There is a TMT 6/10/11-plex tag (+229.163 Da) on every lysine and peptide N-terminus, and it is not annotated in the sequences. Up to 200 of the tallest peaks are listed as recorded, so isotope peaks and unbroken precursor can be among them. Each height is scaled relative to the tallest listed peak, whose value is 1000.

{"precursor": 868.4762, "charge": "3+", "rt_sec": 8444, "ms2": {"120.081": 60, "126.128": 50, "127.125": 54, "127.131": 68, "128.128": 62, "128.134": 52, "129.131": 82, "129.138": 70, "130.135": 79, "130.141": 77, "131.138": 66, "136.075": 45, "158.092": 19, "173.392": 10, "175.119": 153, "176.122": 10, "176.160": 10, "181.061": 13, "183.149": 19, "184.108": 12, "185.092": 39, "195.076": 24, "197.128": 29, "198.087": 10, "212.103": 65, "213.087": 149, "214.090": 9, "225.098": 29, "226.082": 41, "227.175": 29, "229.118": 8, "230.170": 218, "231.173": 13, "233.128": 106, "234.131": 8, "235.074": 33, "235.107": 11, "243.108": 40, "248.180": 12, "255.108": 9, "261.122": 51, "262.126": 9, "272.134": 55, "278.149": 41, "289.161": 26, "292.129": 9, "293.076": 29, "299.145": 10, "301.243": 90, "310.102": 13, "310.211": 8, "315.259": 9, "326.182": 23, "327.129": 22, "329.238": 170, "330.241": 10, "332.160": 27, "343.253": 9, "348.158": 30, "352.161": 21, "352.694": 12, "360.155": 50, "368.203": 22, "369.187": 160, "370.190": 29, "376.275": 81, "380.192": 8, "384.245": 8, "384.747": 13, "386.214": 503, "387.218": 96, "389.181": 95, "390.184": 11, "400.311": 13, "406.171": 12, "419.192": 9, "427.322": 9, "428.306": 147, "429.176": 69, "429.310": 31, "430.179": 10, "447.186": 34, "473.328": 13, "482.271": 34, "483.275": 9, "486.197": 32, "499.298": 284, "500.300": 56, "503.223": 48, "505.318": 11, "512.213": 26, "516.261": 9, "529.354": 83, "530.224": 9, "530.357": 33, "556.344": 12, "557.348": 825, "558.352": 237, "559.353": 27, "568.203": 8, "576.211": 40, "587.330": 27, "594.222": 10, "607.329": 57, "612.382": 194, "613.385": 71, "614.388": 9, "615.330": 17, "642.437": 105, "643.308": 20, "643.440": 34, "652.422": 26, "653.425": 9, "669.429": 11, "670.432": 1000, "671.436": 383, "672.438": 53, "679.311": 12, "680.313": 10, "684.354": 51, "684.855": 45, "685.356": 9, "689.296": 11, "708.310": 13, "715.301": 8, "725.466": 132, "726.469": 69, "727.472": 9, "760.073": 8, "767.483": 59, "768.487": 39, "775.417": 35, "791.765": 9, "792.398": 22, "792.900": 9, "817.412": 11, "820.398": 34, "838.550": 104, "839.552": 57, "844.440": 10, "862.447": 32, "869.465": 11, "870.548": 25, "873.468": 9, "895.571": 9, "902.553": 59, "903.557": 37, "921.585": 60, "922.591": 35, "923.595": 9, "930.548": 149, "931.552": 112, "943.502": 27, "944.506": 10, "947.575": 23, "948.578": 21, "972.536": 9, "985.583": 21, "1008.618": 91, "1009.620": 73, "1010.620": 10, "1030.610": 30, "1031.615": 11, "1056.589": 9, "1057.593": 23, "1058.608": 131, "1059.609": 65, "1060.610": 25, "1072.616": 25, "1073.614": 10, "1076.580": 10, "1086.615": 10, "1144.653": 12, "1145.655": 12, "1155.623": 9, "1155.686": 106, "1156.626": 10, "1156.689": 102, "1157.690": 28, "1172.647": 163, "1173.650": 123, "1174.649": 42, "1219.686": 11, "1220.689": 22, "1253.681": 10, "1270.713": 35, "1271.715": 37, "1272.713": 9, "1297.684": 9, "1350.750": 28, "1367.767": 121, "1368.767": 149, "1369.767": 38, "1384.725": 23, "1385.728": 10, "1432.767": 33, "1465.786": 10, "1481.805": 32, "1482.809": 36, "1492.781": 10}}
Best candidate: VVELPYQNPDFSM(+15.99)LLLLPNR
Chance of being right: 99%
Formula: C117[13C]4H192N27[15N]O33S; Intensity explained: 86%; Cleavages seen: 18 of 19; Species: Drosophila melanogaster; Precursor neutral mass: 2602.407 Da
Assigned peaks:
- F immonium, 120.081
- reporter ion, 126.128
- reporter ion, 127.125
- reporter ion, 127.131
- reporter ion, 128.128
- reporter ion, 128.134
- reporter ion, 129.131
- reporter ion, 129.138
- reporter ion, 130.135
- reporter ion, 130.141
- reporter ion, 131.138
- Y immonium, 136.075
- y1-NH3, 158.092
- y1, 175.119
- y1 isotope, 176.122
- int NP-CO, 184.108
- int PD-CO, 185.092
- int NP, 212.103
- int PD, 213.087
- int PD isotope, 214.090
- int LL, 227.175
- int VE, 229.118
- whole tag, 230.170
- whole tag isotope, 231.173
- int PY-CO, 233.128
- int PY-CO isotope, 234.131
- int SM(+15.99), 235.074
- int FS, 235.107
- int QN, 243.108
- int PY, 261.122
- int PY isotope, 262.126
- y2-NH3, 272.134
- y2, 289.161
- int YQ, 292.129
- a1, 301.243
- int NPD, 327.129
- b1, 329.238
- b1 isotope, 330.241
- int SM(+15.99)L, 348.158
- int PDF, 360.155
- y3-H2O, 368.203
- y3-NH3, 369.187
- y3-NH3 isotope, 370.190
- y3, 386.214
- y3 isotope, 387.218
- int PYQ, 389.181
- int PYQ isotope, 390.184
- a2, 400.311
- int YQN, 406.171
- b2, 428.306
- b2 isotope, 429.310
- int PDFS, 447.186
- y4-NH3, 482.271
- y4-NH3 isotope, 483.275
- y4, 499.298
- y4 isotope, 500.300
- int PYQN, 503.223
- a3, 529.354
- a3 isotope, 530.357
- b3, 557.348
- b3 isotope, 558.352
- b3 2nd isotope, 559.353
- int PDFSM(+15.99), 594.222
- y5, 612.382
- y5 isotope, 613.385
- y5 2nd isotope, 614.388
- a4, 642.437
- a4 isotope, 643.440
- b4-H2O, 652.422
- b4-H2O isotope, 653.425
- b4, 670.432
- b4 isotope, 671.436
- b4 2nd isotope, 672.438
- int PYQNPD, 715.301
- y6, 725.466
- y6 isotope, 726.469
- y6 2nd isotope, 727.472
- b5, 767.483
- b5 isotope, 768.487
- y7, 838.550
- y7 isotope, 839.552
- a6, 902.553
- a6 isotope, 903.557
- y8-CH4SO, 921.585
- y8-CH4SO isotope, 922.591
- y8-CH4SO 2nd isotope, 923.595
- b6, 930.548
- b6 isotope, 931.552
- y8, 985.583
- y9-CH4SO, 1008.618
- y9-CH4SO isotope, 1009.620
- y9-CH4SO 2nd isotope, 1010.620
- a7, 1030.610
- a7 isotope, 1031.615
- b7, 1058.608
- b7 isotope, 1059.609
- b7 2nd isotope, 1060.610
- y9, 1072.616
- y9 isotope, 1073.614
- a8, 1144.653
- a8 isotope, 1145.655
- b8-NH3, 1155.623
- y10-CH4SO, 1155.686
- b8-NH3 isotope, 1156.626
- y10-CH4SO isotope, 1156.689
- y10-CH4SO 2nd isotope, 1157.690
- b8, 1172.647
- b8 isotope, 1173.650
- b8 2nd isotope, 1174.649
- y10, 1219.686
- y11-CH4SO, 1270.713
- y11-CH4SO isotope, 1271.715
- y11-CH4SO 2nd isotope, 1272.713
- y12-CH4SO, 1367.767
- y12-CH4SO isotope, 1368.767
- y12-CH4SO 2nd isotope, 1369.767
- b10, 1384.725
- b10 isotope, 1385.728
- y13-CH4SO, 1481.805
- y13-CH4SO isotope, 1482.809

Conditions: Material from Drosophila melanogaster was analysed. Recorded for this sample: run type: fraction series; strain: w1118; material: thorax (skeletal muscle), male; mixed conditions: age 1 week and 8 weeks; fraction: 8. Cleaved with trypsin. Instrument = Orbitrap Fusion; fragmentation = HCD.